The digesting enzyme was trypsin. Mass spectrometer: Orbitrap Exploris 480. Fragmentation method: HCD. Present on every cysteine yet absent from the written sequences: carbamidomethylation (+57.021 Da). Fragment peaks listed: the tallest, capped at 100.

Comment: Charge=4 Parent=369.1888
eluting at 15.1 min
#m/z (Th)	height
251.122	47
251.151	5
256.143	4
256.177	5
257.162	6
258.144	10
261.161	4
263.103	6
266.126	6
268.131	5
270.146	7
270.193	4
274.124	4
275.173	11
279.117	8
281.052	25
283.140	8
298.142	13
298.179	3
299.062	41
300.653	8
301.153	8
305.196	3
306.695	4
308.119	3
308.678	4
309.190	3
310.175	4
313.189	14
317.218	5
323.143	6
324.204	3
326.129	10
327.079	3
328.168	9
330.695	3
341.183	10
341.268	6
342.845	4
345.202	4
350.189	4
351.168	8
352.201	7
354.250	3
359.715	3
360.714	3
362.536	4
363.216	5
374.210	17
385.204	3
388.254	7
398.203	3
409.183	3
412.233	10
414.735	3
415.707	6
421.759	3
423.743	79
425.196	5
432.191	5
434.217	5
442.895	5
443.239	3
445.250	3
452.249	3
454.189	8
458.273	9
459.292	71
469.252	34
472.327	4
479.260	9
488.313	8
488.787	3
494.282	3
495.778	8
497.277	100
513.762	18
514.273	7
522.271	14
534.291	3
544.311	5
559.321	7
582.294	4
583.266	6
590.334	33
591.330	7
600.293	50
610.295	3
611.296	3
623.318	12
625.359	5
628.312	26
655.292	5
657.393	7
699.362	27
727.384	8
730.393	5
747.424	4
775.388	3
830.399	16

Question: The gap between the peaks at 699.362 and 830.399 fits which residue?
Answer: The gap equals 131.037 and corresponds to methionine (M), which has a residue mass of 131.040.

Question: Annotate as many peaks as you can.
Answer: 275.173 [y2] | 412.233 [y3] | 469.252 [y4] | 600.293 [y5] | 300.653 [y5++] | 699.362 [y6] | 350.189 [y6++] | 830.399 [y7] | 415.707 [y7++] | 513.762 [y9++] | 342.845 [y9+++] | 442.895 [y12+++] | 263.103 [b2] | 775.388 [b7] | 257.162 [y2-H2O] | 258.144 [y2-NH3] | 583.266 [y5-NH3] | 301.153 [int(DGK)] | 326.129 [int(MGH)] | 328.168 [int(PVM)] | 398.203 [int(DGKP)] | 425.196 [int(VMGH)] | 454.189 [int(MGHQ)]

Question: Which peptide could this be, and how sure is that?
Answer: FDGKPVMVMGHQK, probability 99%

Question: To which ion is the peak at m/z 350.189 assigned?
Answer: The annotation at m/z 350.189 is y6++, which stands for the last 6 residues (VMGHQK), charge 2+.

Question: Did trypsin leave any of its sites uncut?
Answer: It has none.